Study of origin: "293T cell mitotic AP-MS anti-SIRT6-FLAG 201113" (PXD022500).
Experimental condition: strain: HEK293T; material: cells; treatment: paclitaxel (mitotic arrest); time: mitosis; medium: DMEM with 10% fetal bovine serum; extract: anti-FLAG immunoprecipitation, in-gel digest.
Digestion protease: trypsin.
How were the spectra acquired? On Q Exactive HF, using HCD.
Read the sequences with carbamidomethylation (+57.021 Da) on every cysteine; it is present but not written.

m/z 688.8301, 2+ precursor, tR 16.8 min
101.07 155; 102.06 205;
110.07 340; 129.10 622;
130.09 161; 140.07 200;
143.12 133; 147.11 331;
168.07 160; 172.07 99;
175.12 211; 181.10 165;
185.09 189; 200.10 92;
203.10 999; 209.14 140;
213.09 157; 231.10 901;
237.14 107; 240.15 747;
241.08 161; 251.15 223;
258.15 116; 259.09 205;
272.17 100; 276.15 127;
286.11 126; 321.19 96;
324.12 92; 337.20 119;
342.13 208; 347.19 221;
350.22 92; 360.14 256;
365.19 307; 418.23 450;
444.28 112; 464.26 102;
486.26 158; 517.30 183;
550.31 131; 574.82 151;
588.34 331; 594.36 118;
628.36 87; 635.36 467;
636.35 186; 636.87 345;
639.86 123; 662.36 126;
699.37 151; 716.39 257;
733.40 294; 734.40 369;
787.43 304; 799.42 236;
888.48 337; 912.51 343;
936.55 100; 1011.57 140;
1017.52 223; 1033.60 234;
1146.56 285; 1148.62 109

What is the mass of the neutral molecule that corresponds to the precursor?
From (m/z − 1.00728) × 2 we get 1375.646 Da.

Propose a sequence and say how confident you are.
TEEETAQAVAAEK (confident)

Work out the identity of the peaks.
y1: 147.11
y2: 276.15
y3: 347.19
y4: 418.23
y5: 517.30
y6: 588.34
y7: 716.39
y8: 787.43
y9: 888.48
y10: 1017.52
y11: 1146.56
b2: 231.10
b3: 360.14
y1-H2O: 129.10
y1-NH3: 130.09
y2-H2O: 258.15
y7-NH3: 699.37
b2-H2O: 213.09
b3-H2O: 342.13
a2: 203.10
immonium Q: 101.07
immonium E: 102.06

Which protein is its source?
PiggyBac transposable element-derived protein 1 (PGBD1, Q96JS3), residues 219 to 231.

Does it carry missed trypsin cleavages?
No missed sites.